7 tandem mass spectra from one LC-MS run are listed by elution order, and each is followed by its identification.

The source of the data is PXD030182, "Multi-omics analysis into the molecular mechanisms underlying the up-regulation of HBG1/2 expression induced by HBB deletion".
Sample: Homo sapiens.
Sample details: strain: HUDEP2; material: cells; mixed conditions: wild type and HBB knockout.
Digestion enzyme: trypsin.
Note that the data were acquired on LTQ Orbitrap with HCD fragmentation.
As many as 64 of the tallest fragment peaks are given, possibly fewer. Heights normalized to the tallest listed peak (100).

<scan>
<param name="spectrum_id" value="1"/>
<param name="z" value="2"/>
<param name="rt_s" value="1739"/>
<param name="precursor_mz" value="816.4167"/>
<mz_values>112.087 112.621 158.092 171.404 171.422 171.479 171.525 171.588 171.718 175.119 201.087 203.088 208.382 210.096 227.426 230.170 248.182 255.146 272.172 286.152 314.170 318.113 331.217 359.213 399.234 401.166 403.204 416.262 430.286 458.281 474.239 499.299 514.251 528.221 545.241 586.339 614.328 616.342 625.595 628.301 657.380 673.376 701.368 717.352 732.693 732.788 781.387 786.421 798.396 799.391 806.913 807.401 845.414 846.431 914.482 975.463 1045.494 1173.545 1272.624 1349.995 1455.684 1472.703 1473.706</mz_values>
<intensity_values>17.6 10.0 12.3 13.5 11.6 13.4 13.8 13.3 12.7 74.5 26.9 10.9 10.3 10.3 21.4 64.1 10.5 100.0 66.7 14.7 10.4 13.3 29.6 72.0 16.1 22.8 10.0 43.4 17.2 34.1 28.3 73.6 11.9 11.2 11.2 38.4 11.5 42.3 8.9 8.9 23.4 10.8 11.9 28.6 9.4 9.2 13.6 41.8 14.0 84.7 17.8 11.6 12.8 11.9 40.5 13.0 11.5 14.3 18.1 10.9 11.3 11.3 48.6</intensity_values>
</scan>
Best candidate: [+229.1629]-EVQAEQPSSSSPR picked at isotope +1
Estimated confidence: 99%
Lower-ranked matches: none
Intensity explained: 52%
Fragment ions:
| m/z | ion |
|---|---|
| 112.087 | imm. R-NH3 |
| 158.092 | y(1)-NH3 |
| 175.119 | y(1) |
| 201.087 | internal AE |
| 230.170 | intact tag |
| 255.146 | y(2)-NH3 |
| 272.172 | y(2) |
| 331.217 | a(1) |
| 359.213 | b(1) |
| 430.286 | a(2) |
| 458.281 | b(2) |
| 514.251 | y(10)-H2O 2+ |
| 586.339 | b(3) |
| 628.301 | y(12)-NH3 2+ |
| 657.380 | b(4) |
| 717.352 | y(7) |
| 786.421 | b(5) |
| 806.913 | parent-H2O 2+ |
| 807.401 | parent-NH3 2+ |
| 845.414 | y(8) |
| 914.482 | b(6) |
| 1045.494 | y(10) |
| 1173.545 | y(11) |
| 1272.624 | b(10) |

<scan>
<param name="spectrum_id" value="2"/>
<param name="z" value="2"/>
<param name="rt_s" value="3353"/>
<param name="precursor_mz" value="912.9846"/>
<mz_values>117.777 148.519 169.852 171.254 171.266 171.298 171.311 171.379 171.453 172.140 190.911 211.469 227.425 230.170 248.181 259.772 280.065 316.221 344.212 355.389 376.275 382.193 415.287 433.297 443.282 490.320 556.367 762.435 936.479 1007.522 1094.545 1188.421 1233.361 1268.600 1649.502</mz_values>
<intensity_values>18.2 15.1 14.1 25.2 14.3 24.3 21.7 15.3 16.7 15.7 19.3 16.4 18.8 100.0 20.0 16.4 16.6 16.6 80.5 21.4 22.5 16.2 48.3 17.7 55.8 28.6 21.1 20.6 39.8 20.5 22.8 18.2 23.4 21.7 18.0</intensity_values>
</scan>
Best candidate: [+229.1629]-NVLC[+71.0371]SAC[+71.0371]SGQGGK[+229.1629] picked at isotope +1
Estimated confidence: 90%
Lower-ranked matches: none
Fragment ions:
| m/z | ion |
|---|---|
| 230.170 | intact tag |
| 316.221 | a(1) |
| 344.212 | b(1) |
| 376.275 | y(1) |
| 415.287 | a(2) |
| 433.297 | y(2) |
| 443.282 | b(2) |
| 490.320 | y(3) |
| 556.367 | b(3) |
| 762.435 | y(6) |
| 936.479 | y(7) |
| 1007.522 | y(8) |
| 1094.545 | y(9) |
| 1268.600 | y(10) |

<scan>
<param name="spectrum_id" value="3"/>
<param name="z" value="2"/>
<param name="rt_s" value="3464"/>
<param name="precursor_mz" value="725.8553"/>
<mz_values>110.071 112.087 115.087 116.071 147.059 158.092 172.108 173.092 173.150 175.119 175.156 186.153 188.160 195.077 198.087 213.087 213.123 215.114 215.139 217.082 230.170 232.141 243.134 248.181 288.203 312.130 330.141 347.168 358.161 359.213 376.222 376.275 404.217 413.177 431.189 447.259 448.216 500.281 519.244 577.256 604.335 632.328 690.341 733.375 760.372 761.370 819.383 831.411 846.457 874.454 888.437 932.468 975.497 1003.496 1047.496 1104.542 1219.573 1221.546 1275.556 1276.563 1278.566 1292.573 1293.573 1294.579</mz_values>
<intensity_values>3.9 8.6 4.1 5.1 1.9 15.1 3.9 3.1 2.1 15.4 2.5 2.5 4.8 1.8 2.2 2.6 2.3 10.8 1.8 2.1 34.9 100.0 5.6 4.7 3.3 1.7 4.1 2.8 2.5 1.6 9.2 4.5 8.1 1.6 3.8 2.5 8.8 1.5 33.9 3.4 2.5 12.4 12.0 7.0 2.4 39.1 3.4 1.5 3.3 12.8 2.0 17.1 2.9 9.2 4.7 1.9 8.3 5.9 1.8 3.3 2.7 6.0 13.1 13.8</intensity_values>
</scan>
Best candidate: [+229.1629]-C[+71.0371]DLELETN[+0.9840]GR
Estimated confidence: 90%
Lower-ranked matches: none
Fragment ions:
| m/z | ion |
|---|---|
| 112.087 | imm. R-NH3 |
| 158.092 | y(1)-NH3 |
| 175.119 | y(1) |
| 215.114 | y(2)-NH3 |
| 215.139 | internal LE-CO |
| 217.082 | internal TN[+0.9840] |
| 230.170 | intact tag |
| 232.141 | y(2) |
| 243.134 | internal LE |
| 330.141 | y(3)-NH3 |
| 347.168 | y(3) |
| 358.161 | internal DLE |
| 376.222 | a(1) |
| 404.217 | b(1) |
| 431.189 | y(4)-NH3 |
| 448.216 | y(4) |
| 519.244 | b(2) |
| 577.256 | y(5) |
| 604.335 | a(3) |
| 632.328 | b(3) |
| 690.341 | y(6) |
| 733.375 | a(4) |
| 761.370 | b(4) |
| 819.383 | y(7) |
| 846.457 | a(5) |
| 874.454 | b(5) |
| 932.468 | y(8) |
| 975.497 | a(6) |
| 1003.496 | b(6) |
| 1047.496 | y(9) |
| 1104.542 | b(7) |
| 1219.573 | b(8) |

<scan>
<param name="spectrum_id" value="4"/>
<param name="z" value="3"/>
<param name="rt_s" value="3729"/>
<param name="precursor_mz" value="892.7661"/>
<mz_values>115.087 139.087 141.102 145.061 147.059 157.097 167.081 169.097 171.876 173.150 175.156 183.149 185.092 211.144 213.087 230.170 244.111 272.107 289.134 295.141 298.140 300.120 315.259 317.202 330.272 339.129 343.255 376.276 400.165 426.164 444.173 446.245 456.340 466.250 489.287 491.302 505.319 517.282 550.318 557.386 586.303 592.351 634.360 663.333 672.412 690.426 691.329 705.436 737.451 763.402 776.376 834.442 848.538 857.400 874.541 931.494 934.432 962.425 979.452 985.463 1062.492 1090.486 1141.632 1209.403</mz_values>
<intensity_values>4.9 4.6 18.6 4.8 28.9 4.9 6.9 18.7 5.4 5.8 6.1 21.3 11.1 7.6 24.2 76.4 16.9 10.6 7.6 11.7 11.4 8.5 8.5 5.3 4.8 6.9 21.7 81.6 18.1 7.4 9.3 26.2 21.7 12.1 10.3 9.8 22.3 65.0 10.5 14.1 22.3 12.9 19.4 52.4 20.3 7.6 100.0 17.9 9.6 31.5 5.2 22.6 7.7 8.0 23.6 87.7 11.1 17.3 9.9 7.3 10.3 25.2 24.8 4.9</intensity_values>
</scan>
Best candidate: [+229.1629]-SEAC[+71.0371]PC[+71.0371]QPDSGSPLPAEEEK[+229.1629] picked at isotope +2
Estimated confidence: 90%
Lower-ranked matches: none
Fragment ions:
| m/z | ion |
|---|---|
| 141.102 | internal PA-CO |
| 145.061 | internal SG |
| 157.097 | internal SP-CO |
| 167.081 | internal SP-H2O |
| 169.097 | internal PA |
| 183.149 | internal PL-CO |
| 185.092 | internal SP |
| 211.144 | internal PL |
| 213.087 | internal PD |
| 230.170 | intact tag |
| 244.111 | internal C[+71.0371]P-CO |
| 272.107 | internal C[+71.0371]P |
| 298.140 | internal PAE |
| 300.120 | internal PDS |
| 317.202 | b(1) |
| 376.276 | y(1) |
| 400.165 | internal PC[+71.0371]Q |
| 444.173 | internal PDSGS |
| 446.245 | b(2) |
| 466.250 | y(6) 2+ |
| 489.287 | a(3) |
| 505.319 | y(2) |
| 517.282 | b(3) |
| 634.360 | y(3) |
| 663.333 | a(4) |
| 691.329 | b(4) |
| 763.402 | y(4) |
| 834.442 | y(5) |
| 931.494 | y(6) |
| 934.432 | a(6) |
| 962.425 | b(6) |
| 1062.492 | a(7) |
| 1090.486 | b(7) |
| 1141.632 | y(8) |

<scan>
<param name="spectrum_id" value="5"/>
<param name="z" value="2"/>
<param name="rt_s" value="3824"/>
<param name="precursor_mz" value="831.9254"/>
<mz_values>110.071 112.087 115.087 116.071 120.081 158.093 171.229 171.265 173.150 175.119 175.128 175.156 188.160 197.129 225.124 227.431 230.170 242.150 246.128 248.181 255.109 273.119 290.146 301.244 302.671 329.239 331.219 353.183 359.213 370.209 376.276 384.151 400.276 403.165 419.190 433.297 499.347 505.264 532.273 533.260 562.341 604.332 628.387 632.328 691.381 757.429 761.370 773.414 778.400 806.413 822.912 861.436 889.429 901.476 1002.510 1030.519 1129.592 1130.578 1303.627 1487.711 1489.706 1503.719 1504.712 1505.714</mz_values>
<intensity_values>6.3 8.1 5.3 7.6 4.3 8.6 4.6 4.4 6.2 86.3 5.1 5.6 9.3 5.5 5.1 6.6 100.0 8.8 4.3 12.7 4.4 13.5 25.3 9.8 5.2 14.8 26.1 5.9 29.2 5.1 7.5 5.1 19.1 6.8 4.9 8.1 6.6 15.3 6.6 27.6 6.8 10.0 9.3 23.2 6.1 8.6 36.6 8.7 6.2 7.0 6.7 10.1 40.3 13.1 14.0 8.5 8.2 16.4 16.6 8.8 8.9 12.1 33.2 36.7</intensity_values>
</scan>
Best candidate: [+229.1629]-EC[+71.0371]VEQLQLEDR picked at isotope +1
Estimated confidence: 90%
Lower-ranked matches: none
Fragment ions:
| m/z | ion |
|---|---|
| 112.087 | imm. R-NH3 |
| 158.093 | y(1)-NH3 |
| 175.119 | y(1) |
| 230.170 | intact tag |
| 242.150 | internal QL |
| 273.119 | y(2)-NH3 |
| 290.146 | y(2) |
| 331.219 | a(1) |
| 359.213 | b(1) |
| 370.209 | internal QLQ |
| 403.165 | internal C[+71.0371]VE |
| 419.190 | y(3) |
| 505.264 | a(2) |
| 532.273 | y(4) |
| 533.260 | b(2) |
| 604.332 | a(3) |
| 632.328 | b(3) |
| 761.370 | b(4) |
| 773.414 | y(6) |
| 822.912 | parent-NH3 2+ |
| 861.436 | a(5) |
| 889.429 | b(5) |
| 901.476 | y(7) |
| 1002.510 | b(6) |
| 1030.519 | y(8) |
| 1129.592 | y(9) |
| 1130.578 | b(7) |
| 1303.627 | y(10) |
| 1487.711 | b(10) |

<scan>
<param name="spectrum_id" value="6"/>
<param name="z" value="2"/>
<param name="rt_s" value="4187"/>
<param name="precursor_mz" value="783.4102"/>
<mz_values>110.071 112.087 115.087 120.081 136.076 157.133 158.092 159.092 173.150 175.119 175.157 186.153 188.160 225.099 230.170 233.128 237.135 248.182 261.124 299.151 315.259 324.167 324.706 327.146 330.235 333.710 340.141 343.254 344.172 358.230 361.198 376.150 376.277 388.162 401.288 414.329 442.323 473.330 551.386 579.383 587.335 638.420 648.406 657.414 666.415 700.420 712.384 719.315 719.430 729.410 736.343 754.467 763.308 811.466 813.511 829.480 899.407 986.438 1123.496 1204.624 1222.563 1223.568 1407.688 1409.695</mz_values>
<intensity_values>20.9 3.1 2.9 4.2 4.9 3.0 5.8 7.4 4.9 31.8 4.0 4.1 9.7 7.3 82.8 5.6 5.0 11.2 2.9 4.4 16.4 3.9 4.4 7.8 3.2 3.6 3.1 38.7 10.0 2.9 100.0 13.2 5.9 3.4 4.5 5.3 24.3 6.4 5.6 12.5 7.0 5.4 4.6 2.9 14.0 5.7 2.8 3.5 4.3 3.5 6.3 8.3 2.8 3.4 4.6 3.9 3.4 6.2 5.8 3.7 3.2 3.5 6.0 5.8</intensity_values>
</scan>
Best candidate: [+229.1629]-LVHSYPYDWR picked at isotope +1
Estimated confidence: 99%
Lower-ranked matches: none
Intensity explained: 77%
Fragment ions:
| m/z | ion |
|---|---|
| 110.071 | imm. H |
| 112.087 | imm. R-NH3 |
| 136.076 | imm. Y |
| 158.092 | y(1)-NH3 |
| 159.092 | imm. W |
| 175.119 | y(1) |
| 225.099 | internal HS |
| 230.170 | intact tag |
| 233.128 | internal YP-CO |
| 237.135 | internal VH |
| 261.124 | internal YP |
| 315.259 | a(1) |
| 324.167 | internal VHS |
| 343.254 | b(1) |
| 344.172 | y(2)-NH3 |
| 361.198 | y(2) |
| 376.150 | internal PYD |
| 388.162 | internal HSY |
| 414.329 | a(2) |
| 442.323 | b(2) |
| 551.386 | a(3) |
| 579.383 | b(3) |
| 638.420 | a(4) |
| 648.406 | b(4)-H2O |
| 666.415 | b(4) |
| 719.315 | y(5)-NH3 |
| 736.343 | y(5) |
| 811.466 | b(5)-H2O |
| 829.480 | b(5) |
| 899.407 | y(6) |
| 986.438 | y(7) |
| 1123.496 | y(8) |
| 1204.624 | b(8) |
| 1222.563 | y(9) |
| 1223.568 | y(9) 13C |

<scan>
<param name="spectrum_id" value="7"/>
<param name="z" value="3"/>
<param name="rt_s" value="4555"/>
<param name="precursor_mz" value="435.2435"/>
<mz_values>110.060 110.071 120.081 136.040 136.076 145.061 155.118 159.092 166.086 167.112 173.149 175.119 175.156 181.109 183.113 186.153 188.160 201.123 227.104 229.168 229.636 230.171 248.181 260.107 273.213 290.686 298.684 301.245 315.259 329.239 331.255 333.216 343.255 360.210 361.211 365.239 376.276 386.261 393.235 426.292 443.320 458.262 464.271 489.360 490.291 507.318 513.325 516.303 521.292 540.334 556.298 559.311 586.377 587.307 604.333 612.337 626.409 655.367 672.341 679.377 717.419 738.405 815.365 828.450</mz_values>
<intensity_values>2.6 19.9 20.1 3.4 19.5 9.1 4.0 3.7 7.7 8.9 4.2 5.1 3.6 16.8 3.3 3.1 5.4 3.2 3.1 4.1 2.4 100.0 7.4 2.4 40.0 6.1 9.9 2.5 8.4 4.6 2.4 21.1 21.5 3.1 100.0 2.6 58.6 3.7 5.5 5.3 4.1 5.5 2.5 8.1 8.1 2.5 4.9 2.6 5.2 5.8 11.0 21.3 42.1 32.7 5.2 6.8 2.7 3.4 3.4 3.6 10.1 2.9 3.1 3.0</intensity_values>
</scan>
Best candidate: [+229.1629]-MPEMD[-18.0106]LK[+229.1629]
Estimated confidence: 90%
Lower-ranked matches: none
Precursor mass error: +0.4 ppm; Intensity explained: 54%
Fragment ions:
| m/z | ion |
|---|---|
| 227.104 | internal PE |
| 230.171 | intact tag |
| 333.216 | a(1) |
| 361.211 | b(1) |
| 376.276 | y(1) |
| 458.262 | b(2) |
| 489.360 | y(2) |
| 559.311 | a(3) |
| 586.377 | y(3) |
| 587.307 | b(3) |
| 717.419 | y(4) |
| 815.365 | b(5) |
| 828.450 | y(5)-H2O |